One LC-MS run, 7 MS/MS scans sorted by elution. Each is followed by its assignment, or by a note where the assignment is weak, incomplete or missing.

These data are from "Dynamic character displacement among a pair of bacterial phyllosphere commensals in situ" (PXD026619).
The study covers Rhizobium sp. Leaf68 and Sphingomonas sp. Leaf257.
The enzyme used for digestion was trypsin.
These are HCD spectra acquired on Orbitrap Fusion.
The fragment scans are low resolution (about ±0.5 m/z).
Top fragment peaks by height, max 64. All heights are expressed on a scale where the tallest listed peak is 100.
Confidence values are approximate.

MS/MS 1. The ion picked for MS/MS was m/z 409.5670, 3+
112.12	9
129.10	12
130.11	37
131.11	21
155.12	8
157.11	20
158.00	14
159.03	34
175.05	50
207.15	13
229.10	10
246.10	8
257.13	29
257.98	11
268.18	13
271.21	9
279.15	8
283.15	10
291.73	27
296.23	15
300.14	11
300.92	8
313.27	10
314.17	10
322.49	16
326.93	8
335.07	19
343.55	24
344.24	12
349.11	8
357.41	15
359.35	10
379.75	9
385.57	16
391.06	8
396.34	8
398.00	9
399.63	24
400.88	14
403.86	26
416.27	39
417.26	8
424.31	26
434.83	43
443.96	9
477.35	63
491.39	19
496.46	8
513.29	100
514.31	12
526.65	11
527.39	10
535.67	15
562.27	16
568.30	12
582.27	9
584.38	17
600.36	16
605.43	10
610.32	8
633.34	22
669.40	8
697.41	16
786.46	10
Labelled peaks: a1 = 129.10, y1-18 or b2^2+ = 157.11, imm. W = 159.03, y1 = 175.05, y2-17 = 229.10, y2 = 246.10, y5^2+ = 257.13, b2 = 313.27, y3 = 359.35, p-18^3+ = 403.86, y4 = 416.27, y4 isotope = 417.26, b7^2+ = 434.83, b8^2+ = 491.39, y5 = 513.29, y5 isotope = 514.31, y6 = 600.36, b4-17 = 610.32, y7 = 786.46
Suggested sequence: RRQWSPGIAR, 99%
Observed mass: 1225.679 Da

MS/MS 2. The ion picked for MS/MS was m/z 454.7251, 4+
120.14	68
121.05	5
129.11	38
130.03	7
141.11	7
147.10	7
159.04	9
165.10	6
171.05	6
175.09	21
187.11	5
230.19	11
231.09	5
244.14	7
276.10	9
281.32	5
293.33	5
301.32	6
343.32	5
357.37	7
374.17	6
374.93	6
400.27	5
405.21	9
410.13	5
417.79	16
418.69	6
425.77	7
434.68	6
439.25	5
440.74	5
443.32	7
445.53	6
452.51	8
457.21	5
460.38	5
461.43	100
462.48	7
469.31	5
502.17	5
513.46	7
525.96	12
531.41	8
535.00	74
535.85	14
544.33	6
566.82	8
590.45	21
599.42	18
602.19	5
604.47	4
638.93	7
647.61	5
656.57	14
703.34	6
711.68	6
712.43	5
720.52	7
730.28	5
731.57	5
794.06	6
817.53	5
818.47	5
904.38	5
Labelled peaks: imm. F = 120.14, imm. W = 159.04, y1 = 175.09, b2 = 230.19, y3 = 405.21, y6^2+ = 417.79, y7-18^2+ = 452.51, y7^2+ = 461.43, y8^2+ = 535.00, y9-18^2+ = 590.45, y9^2+ = 599.42, y10^2+ = 656.57, y12^2+ = 794.06
Suggested sequence: TKFQNEFSSWRTER, 99%
Observed mass: 1814.871 Da

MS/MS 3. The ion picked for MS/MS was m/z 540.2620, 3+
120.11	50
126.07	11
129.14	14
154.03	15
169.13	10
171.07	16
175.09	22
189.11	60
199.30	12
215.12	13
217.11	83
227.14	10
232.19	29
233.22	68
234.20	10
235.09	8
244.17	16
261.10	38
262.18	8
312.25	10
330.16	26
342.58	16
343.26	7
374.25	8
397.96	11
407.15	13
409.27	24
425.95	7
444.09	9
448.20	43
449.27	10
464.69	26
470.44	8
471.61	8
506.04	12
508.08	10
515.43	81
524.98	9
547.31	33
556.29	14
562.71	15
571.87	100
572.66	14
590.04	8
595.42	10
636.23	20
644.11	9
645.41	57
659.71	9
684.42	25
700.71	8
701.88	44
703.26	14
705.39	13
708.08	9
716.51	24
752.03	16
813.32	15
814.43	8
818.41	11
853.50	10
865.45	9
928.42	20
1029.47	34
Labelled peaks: imm. F = 120.11, y1 = 175.09, a2 = 189.11, y2-17 = 215.12, b2 = 217.11, y2 = 232.19, b3-18 = 312.25, b3 = 330.16, y7^2+ = 407.15, y4 = 448.20, y8^2+ = 464.69, y9^2+ = 515.43, y5 = 547.31, y10^2+ = 571.87, y11^2+ = 645.41, y6 = 684.42, y12^2+ = 701.88, y7 = 813.32, y7 isotope = 814.43, y8 = 928.42, y9 = 1029.47
Suggested sequence: SELFLTDEHVSEGR, 99%
Observed mass: 1617.764 Da

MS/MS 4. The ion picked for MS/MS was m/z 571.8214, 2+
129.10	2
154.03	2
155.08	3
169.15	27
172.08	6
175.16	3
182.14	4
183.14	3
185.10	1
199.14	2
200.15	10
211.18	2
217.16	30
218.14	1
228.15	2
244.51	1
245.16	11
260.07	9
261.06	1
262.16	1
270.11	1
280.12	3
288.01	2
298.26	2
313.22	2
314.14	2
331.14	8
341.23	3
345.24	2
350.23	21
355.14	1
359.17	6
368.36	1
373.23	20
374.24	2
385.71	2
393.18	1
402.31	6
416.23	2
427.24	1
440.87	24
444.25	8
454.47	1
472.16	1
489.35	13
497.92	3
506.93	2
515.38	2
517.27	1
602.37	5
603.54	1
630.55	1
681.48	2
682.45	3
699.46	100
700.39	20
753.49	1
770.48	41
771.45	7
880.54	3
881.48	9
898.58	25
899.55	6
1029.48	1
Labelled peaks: y1 = 175.16, a2 = 217.16, b2-17 = 228.15, b2 = 245.16, y7-18^2+ = 341.23, y7^2+ = 350.23, b3 = 373.23, b3 isotope = 374.24, y8^2+ = 385.71, y4 = 402.31, y9-18^2+ = 440.87, b4 = 444.25, y5 = 489.35, y6 = 602.37, y6 isotope = 603.54, y7-18 = 681.48, y7-17 = 682.45, y7 = 699.46, y7 isotope = 700.39, y8 = 770.48, y8 isotope = 771.45, y9-18 = 880.54, y9-17 = 881.48, y9 = 898.58, y9 isotope = 899.55
Suggested sequence: LMQAPLSGGLR, 50% or LMQAPLSGGIR, 50%
The sequence fits with Ile and with Leu.
Observed mass: 1141.628 Da

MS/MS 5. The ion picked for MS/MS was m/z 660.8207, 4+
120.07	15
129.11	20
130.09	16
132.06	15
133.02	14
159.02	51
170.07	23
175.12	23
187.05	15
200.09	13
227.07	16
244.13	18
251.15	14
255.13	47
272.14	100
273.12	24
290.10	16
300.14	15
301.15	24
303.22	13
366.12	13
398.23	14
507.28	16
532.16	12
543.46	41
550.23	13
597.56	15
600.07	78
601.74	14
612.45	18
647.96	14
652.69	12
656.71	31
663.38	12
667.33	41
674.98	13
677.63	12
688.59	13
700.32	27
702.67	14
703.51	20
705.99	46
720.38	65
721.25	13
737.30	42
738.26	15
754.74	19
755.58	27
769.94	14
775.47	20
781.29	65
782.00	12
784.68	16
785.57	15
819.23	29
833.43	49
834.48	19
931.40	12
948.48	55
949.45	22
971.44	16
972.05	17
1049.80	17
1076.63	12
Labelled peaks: imm. W = 159.02, y1 = 175.12, y2 = 290.10, b2 = 300.14, y9^2+ or b4 = 543.46, y4 = 550.23, y10^2+ = 600.07, p-18^4+ = 656.71, y5 = 663.38, y19^3+ = 700.32, y12^2+ = 705.99, y6 = 720.38, y6 isotope = 721.25, y13^2+ = 755.58, y21^3+ = 781.29, y7 = 833.43, y7 isotope = 834.48, y8-17 = 931.40, y8 = 948.48, y8 isotope = 949.45, y17^2+ = 971.44, y19^2+ = 1049.80
Suggested sequence: WIDQGVGC[+57.0215]SKVPDLHDIGLMEDR, 50% or WIDQGVGC[+57.0215]SKVPDIHDIGLMEDR, 50%
The sequence fits with Ile and with Leu.
Observed mass: 2639.254 Da

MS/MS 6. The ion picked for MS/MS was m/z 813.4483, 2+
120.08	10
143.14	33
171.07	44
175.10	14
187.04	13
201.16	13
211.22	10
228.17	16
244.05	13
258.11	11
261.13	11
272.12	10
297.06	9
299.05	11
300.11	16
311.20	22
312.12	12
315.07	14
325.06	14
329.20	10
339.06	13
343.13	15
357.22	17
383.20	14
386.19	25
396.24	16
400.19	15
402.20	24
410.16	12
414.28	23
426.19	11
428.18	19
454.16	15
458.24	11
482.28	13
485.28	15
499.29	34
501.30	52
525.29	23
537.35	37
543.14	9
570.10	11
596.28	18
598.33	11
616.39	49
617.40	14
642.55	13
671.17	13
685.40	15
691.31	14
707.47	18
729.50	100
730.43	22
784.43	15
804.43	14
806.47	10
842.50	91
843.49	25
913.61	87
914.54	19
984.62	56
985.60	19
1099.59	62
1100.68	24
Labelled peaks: a2 = 143.14, b2 = 171.07, y1 = 175.10, a3 = 272.12, b3 = 300.11, a4 = 329.20, b4 = 357.22, a5 = 386.19, b5-18 = 396.24, y3 = 402.20, b5 = 414.28, a6 = 499.29, y4 = 501.30, y5 = 616.39, y5 isotope = 617.40, a8 = 685.40, y6 = 729.50, y6 isotope = 730.43, b9 = 784.43, p-18^2+ = 804.43, y7 = 842.50, y7 isotope = 843.49, y8 = 913.61, y8 isotope = 914.54, y9 = 984.62, y9 isotope = 985.60, y10 = 1099.59, y10 isotope = 1100.68
Suggested sequence: VAEGGIDAAILDVNLR, 99%
Observed mass: 1624.882 Da

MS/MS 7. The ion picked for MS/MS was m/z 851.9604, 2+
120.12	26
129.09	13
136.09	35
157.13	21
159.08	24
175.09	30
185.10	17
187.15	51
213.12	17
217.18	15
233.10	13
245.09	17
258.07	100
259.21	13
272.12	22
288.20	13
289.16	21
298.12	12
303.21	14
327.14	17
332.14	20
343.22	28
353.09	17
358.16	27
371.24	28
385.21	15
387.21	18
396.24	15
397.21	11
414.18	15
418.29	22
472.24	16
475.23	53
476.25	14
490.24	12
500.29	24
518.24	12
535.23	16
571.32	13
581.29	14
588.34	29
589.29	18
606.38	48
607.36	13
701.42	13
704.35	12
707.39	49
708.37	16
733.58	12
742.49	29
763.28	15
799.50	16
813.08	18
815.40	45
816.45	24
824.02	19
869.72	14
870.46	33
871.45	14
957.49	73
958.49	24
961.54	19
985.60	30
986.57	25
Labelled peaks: imm. F = 120.12, y1-18 = 157.13, a2 = 159.08, y1 = 175.09, b2 = 187.15, b3 = 258.07, y2-17 = 272.12, y2 = 289.16, a4 = 343.22, b4 = 371.24, y3 = 418.29, y4 = 475.23, y4 isotope = 476.25, a5 = 490.24, b5-18 = 500.29, b5 = 518.24, b6-18 or y5-17 = 571.32, y5 = 588.34, y6 = 701.42, y7 = 815.40, y7 isotope = 816.45, b9-18 = 870.46, b9-18 isotope = 871.45, y9 = 985.60
Suggested sequence: SVAIFAEGINILGENR, 99%
Observed mass: 1701.906 Da